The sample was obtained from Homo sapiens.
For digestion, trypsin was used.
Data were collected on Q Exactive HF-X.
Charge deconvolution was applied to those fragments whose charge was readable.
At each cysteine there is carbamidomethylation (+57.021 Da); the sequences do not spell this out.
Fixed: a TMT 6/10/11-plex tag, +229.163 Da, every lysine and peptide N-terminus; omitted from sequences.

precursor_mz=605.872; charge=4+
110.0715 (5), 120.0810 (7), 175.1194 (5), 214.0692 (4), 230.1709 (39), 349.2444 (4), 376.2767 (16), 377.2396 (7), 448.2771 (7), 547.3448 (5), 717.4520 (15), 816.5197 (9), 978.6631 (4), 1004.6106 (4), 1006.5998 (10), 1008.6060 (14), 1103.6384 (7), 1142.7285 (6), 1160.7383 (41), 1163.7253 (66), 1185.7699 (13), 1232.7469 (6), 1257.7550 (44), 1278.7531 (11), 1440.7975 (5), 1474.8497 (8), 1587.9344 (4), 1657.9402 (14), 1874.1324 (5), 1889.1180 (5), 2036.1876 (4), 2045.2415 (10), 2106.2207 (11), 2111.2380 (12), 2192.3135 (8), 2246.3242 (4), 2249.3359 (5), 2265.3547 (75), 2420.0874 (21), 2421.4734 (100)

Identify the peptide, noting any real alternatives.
{"FAVGIVIGRN[+0.9840]GEMIKK": "strong, 95%"}

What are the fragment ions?
y6 (1163.7253), b10 (1257.7550), whole tag (230.1709), y1 (376.2767), b5 (717.4520), y7 (1278.7531), b6 (816.5197), y9-17 (1474.8497), b2 (448.2771), imm F (120.0810), b1 (377.2396), b9 (1142.7285), y13 (1874.1324), b3 (547.3448), a1 (349.2444), y10-17 (1587.9344)

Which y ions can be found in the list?
y1, y6, y7 and y13.

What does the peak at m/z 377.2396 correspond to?
The ion observed at m/z 377.2396 is b1. It represents the first residue (F), charge 1+.